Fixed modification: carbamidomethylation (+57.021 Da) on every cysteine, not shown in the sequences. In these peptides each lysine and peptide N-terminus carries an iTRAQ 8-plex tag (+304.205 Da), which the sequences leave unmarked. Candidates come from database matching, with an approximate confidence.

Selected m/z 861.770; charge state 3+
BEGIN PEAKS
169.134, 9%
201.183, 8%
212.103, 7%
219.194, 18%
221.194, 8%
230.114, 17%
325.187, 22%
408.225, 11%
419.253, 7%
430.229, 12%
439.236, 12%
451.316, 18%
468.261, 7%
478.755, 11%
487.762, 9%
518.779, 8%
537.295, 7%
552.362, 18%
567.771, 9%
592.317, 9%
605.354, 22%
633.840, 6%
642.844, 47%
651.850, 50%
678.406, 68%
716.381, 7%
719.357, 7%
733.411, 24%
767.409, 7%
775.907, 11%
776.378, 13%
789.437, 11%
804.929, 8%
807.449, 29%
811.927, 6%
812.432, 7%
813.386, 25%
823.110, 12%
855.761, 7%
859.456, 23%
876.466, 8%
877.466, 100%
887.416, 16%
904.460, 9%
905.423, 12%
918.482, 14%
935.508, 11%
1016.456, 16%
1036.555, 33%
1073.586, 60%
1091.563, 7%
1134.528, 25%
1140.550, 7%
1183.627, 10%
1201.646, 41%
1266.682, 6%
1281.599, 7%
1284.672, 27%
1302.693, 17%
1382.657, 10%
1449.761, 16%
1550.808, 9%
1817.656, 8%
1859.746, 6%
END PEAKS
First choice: NSVQGSPVQTFTQEGS(ph)TK
Match confidence: 90%
Alternative assignments: NSVQGSPVQTFTQEGST(ph)K, probability 10%
The site of the modification is ambiguous.
Modifications: phosphorylation on S16
Explained intensity: 72%
Backbone bonds with an ion: 14 of 17
Neutral mass: 2582.288 Da
Order not fixed by the main ion series: S2-V3, G5-S6, P7-V8
Assigned peaks, assuming the first: {"QT-H2O internal": 212.103, "QT internal": 230.114, "PVQ internal": 325.187, "b1": 419.253, "y1": 451.316, "y6-H3PO4 2+": 468.261, "y7-H3PO4 2+": 518.779, "y2": 552.362, "y7 2+": 567.771, "y8-H3PO4 2+": 592.317, "b3": 605.354, "y9-H3PO4 2+": 642.844, "y4-H3PO4": 678.406, "b4-NH3": 716.381, "y3": 719.357, "b4": 733.411, "y4": 776.378, "y12-H3PO4 2+": 804.929, "y5-H3PO4": 807.449, "parent-H2O 3+": 855.761, "b6-H2O": 859.456, "b6": 877.466, "y5-H2O": 887.416, "y5": 905.423, "y6-H3PO4": 935.508, "y6-NH3": 1016.456, "y7-H3PO4": 1036.555, "b8": 1073.586, "y7": 1134.528, "b9-H2O": 1183.627, "b9": 1201.646, "y8": 1281.599, "b10-H2O": 1284.672, "b10": 1302.693, "y9": 1382.657, "b11": 1449.761, "b12": 1550.808}

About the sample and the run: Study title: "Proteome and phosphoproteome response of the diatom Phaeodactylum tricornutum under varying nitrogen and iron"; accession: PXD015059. Organism of origin: Phaeodactylum tricornutum. Sample conditions: material: cells; fraction: fraction 2. Instrument | LTQ Orbitrap Velos.